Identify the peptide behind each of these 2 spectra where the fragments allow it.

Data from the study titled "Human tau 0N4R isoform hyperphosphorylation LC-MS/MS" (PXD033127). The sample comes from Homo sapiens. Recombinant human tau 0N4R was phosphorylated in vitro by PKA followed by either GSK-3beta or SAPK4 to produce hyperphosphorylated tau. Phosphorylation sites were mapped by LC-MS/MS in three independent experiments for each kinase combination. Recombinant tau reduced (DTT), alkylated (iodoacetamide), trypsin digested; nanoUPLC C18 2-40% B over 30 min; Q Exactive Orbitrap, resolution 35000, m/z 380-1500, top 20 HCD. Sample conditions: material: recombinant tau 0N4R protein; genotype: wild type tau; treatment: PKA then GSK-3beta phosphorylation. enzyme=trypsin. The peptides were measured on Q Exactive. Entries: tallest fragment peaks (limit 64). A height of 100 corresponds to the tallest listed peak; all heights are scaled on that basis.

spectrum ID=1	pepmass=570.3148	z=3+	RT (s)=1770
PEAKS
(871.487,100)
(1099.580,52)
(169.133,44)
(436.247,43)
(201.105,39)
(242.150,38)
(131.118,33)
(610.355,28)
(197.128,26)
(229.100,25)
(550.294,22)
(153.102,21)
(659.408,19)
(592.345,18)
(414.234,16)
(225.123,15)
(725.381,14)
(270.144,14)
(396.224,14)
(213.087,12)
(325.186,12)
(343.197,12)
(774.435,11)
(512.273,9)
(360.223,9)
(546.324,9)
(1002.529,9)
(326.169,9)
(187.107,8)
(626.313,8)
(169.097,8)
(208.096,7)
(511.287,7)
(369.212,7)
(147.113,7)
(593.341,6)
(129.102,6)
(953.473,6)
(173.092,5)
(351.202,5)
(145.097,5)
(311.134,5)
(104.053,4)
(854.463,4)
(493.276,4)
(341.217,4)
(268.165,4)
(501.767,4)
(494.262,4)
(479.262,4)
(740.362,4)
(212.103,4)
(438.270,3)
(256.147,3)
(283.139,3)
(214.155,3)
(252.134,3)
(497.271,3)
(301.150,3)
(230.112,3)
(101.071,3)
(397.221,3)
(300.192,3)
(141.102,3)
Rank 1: LQTAPVPMPDLK(cm)NVK, probability 75%
Explained peaks: 871.487 y7, 1099.580 y9, 169.133 int PV-CO, 436.247 y7²⁺, 201.105 int PM-CO, 242.150 b2, 610.355 b6, 197.128 int PV, 229.100 int PM, 550.294 y9²⁺, 659.408 y5, 592.345 b6-H2O, 414.234 b4, 225.123 b2-NH3, 725.381 int PDLK(cm)NV, 270.144 int TAP, 396.224 b4-H2O, 213.087 int PD, 325.186 b3-H2O, 343.197 b3, 774.435 y6, 512.273 int PDLK(cm), 360.223 y3, 546.324 y4, 1002.529 y8, 326.169 b3-NH3, 626.313 int PDLK(cm)N, 169.097 int AP, 511.287 b5, 369.212 int TAPV, 147.113 y1, 129.102 y1-H2O, 173.092 int TA, 145.097 int TA-CO, 104.053 Imm-M, 854.463 y7-NH3, 493.276 b5-H2O, 268.165 int APV, 501.767 y8²⁺, 494.262 b5-NH3, 740.362 int PMPDLK(cm), 212.103 int QT-H2O, 214.155 a2, 252.134 int TAP-H2O, 301.150 int K(cm)N, 230.112 int QT, 101.071 Imm-Q, 300.192 int LK(cm), 141.102 int AP-CO

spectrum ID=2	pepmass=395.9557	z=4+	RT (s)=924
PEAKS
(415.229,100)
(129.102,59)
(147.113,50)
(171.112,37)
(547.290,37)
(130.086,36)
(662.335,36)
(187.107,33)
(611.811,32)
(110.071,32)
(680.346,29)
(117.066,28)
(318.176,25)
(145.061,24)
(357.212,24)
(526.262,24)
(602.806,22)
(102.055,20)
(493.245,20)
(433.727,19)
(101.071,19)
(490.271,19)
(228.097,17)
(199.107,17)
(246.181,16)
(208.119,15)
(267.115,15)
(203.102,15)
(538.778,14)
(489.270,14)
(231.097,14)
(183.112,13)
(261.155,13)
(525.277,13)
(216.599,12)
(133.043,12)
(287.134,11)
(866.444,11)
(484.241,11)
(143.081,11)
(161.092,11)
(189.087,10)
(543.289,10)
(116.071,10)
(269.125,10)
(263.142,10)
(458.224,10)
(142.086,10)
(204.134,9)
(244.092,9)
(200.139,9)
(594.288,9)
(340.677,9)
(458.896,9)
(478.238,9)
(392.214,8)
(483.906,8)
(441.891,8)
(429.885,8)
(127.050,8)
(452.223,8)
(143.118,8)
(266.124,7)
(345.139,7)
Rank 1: IGSTENLK(cm)HQPGGGK, probability 75%
Explained peaks: 415.229 y5, 129.102 y1-H2O, 147.113 y1, 171.112 b2, 547.290 y10²⁺, 130.086 y1-NH3, 662.335 y12²⁺, 187.107 y2-NH3, 611.811 y11²⁺, 110.071 Imm-H, 680.346 y7, 117.066 int GS-CO, 318.176 y4, 145.061 int GS, 526.262 y6-NH3, 602.806 y11-H2O²⁺, 102.055 Imm-E, 433.727 y8²⁺, 101.071 Imm-Q, 490.271 y9²⁺, 208.119 y5²⁺, 203.102 int TE-CO, 538.778 y10-NH3²⁺, 231.097 int TE, 261.155 y3, 866.444 y8, 161.092 int ST-CO, 189.087 int ST, 543.289 y6, 269.125 int PGGG, 458.224 int TENL, 204.134 y2, 244.092 int EN, 340.677 y7²⁺, 441.891 y12³⁺, 127.050 int GS-H2O, 452.223 int K(cm)HQ, 143.118 a2, 266.124 int HQ, 345.139 int TEN